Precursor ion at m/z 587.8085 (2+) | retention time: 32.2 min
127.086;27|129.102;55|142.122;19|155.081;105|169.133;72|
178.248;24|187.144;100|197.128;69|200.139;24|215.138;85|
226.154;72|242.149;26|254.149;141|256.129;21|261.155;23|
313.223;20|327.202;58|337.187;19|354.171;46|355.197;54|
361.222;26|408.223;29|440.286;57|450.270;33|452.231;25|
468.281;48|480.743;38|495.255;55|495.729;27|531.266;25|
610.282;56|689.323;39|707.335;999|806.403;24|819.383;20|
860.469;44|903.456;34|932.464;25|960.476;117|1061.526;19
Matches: no confident match
Precursor neutral mass: 1173.602 Da

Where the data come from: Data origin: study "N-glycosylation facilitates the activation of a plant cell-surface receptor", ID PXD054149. Species sampled: Arabidopsis thaliana. Proteolytic enzyme: trypsin. Fragmentation: HCD; instrument: Orbitrap Fusion Lumos.